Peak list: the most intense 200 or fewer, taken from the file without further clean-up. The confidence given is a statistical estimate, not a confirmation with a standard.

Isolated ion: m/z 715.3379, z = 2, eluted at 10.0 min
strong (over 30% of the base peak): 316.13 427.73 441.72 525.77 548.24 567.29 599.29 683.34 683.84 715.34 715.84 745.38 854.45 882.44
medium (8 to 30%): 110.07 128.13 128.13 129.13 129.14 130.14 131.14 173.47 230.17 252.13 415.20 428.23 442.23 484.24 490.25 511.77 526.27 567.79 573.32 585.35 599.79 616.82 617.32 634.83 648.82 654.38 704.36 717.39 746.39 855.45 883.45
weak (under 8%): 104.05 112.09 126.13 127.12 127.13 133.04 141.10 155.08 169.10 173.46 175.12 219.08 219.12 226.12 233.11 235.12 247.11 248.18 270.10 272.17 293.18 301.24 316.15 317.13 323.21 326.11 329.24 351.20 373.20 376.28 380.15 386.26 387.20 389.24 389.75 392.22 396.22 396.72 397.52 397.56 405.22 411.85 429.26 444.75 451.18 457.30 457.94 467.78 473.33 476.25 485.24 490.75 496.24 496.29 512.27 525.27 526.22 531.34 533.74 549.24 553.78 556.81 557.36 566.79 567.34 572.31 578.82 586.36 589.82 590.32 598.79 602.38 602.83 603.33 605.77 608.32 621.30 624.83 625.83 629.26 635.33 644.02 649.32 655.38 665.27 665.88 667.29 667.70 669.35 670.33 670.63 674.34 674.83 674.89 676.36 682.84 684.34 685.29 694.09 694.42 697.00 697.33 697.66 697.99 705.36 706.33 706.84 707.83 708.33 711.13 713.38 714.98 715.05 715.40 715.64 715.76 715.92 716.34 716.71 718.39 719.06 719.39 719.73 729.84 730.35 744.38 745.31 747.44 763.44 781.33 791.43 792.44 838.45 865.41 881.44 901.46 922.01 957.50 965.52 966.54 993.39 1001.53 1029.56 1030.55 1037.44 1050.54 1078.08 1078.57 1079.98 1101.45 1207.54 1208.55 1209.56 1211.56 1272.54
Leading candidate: [+229.1629]-VGAQC[+57.0215]HPAM[+15.9949]VD
Est. probability: 0.99
Competing matches: nothing close
Mods: a TMT 6/10/11-plex tag on the N-terminus, carbamidomethylation on C5 and oxidation on M9
Calculated monoisotopic mass: 1428.6693 Da
Intensity explained: 63%
Cleavages seen: 10 of 10
From protein: Dienelactone hydrolase domain-containing protein (CTHT_0013300, G0S1E4)
Species: Chaetomium thermophilum
Observed mass: 1428.661 Da
Peptide ends: one end was not made by the enzyme
Peak assignments:
104.05 imm. M
110.07 imm. H
126.13 reporter ion
127.12 reporter ion
127.13 reporter ion
128.13 reporter ion
128.13 reporter ion
129.13 reporter ion
129.14 reporter ion
130.14 reporter ion
131.14 reporter ion
133.04 imm. C(cam)
141.10 internal PA-CO
169.10 internal PA
219.08 internal AM[+15.9949]
219.12 internal M[+15.9949]V-CO
230.17 intact tag
233.11 y2
235.12 internal HP
247.11 internal M[+15.9949]V
301.24 a1
316.13 internal PAM[+15.9949]
316.15 y3-CH4SO
317.13 internal PAM[+15.9949] isotope
329.24 b1
380.15 y3
386.26 b2
415.20 internal PAM[+15.9949]V
441.72 b6^2+
442.23 b6^2+ isotope
451.18 y4
457.30 b3
484.24 y5-CH4SO
485.24 y5-CH4SO isotope
490.25 b7^2+
490.75 b7^2+ isotope
525.77 b8^2+
526.27 b8^2+ isotope
548.24 y5
549.24 y5 isotope
557.36 a4
567.34 b4-H2O
585.35 b4
586.36 b4 isotope
599.29 b9^2+
599.79 b9^2+ isotope
621.30 y6-CH4SO
648.82 b10^2+
649.32 b10^2+ isotope
667.29 y6-H2O
683.34 prec-CH4SO^2+
683.84 prec-CH4SO^2+ isotope
684.34 prec-CH4SO^2+ 2nd isotope
685.29 y6
706.33 prec-H2O^2+
706.84 prec-H2O^2+ isotope
715.34 prec^2+
717.39 a5
718.39 a5 isotope
745.38 b5
746.39 b5 isotope
781.33 y7-CH4SO
854.45 a6
855.45 a6 isotope
865.41 b6-NH3
882.44 b6
883.45 b6 isotope
1037.44 y10-CH4SO
1050.54 b8
1101.45 y10

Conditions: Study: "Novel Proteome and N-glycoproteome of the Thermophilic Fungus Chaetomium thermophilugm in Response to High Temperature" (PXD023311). The origin of the sample is Thermochaetoides thermophila. The sample: strain: CGMCC 3.17990; material: mycelium; medium: CCM medium; time: 3 days growth; temperature: 30, 50 and 55 °C mixed in one TMT set; fraction: 7. Digestion enzyme: trypsin. Run on Q Exactive Plus, fragmented with HCD.